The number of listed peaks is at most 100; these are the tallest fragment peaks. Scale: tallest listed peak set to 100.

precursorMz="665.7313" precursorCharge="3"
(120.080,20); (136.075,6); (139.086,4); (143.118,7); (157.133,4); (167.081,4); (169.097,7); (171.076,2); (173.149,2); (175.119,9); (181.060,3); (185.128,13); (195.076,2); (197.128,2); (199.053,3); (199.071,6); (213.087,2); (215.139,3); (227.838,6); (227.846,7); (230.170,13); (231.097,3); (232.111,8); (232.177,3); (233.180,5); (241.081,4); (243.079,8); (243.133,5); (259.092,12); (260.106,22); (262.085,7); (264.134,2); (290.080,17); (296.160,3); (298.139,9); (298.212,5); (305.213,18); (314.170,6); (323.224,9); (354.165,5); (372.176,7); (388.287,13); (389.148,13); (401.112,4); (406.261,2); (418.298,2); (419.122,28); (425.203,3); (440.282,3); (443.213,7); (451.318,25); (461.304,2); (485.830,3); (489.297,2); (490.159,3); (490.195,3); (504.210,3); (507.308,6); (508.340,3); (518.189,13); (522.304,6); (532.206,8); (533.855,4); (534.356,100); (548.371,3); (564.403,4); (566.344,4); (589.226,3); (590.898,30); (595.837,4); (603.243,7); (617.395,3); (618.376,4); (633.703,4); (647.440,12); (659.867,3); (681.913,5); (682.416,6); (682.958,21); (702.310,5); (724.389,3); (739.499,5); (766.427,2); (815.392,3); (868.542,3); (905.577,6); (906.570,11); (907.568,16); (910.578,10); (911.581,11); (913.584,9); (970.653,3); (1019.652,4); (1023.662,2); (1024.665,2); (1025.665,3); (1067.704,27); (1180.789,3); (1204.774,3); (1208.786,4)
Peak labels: y4²⁺ at 534.356 | y5²⁺ at 590.898 | int(C(+57.02)EE) at 419.122 | y4 at 1067.704 | y1 at 451.318 | b2 at 260.106 | y7²⁺ at 682.958 | intact tag at 305.213 | b4 at 518.189 | b3 at 389.148 | y6²⁺ at 647.440 | a2 at 232.111 | int(C(+57.02)EEI) at 532.206 | int(EEIA) at 443.213 | int(EEI) at 372.176 | int(EIA) at 314.170 | int(IAI) at 298.212 | int(EEI-H2O) at 354.165 | b6 at 702.310 | y8²⁺ at 739.499 | int(C(+57.02)EE-H2O) at 401.112 | int(EIA-H2O) at 296.160 | a4 at 490.195 | y10²⁺ at 868.542 | b7 at 815.392 | y3²⁺ at 485.830 | y3 at 970.653 | int(PSK(+304.21)) at 617.395 | y5 at 1180.789
Putative IDs:
* VC(+57.02)EEIAIIPSK(+304.21)K(+304.21)	very strong
Modified residues: carbamidomethylation on C2, a TMTpro tag on K11 and a TMTpro tag on K12; Molecular formula: C77[13C]14H157N17[15N]4O25S; Error: -0.5 ppm; Share of listed intensity explained: 50%; Backbone bonds with an ion: 9 of 11; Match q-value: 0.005; Species: Homo sapiens

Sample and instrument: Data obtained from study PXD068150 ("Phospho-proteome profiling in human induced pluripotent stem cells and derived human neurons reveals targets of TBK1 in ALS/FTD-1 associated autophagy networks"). Material from Homo sapiens was analysed. Sample details: method: TMTpro 18-plex, Orbitrap HCD MS2. enzyme=trypsin. Precursors were fragmented using HCD.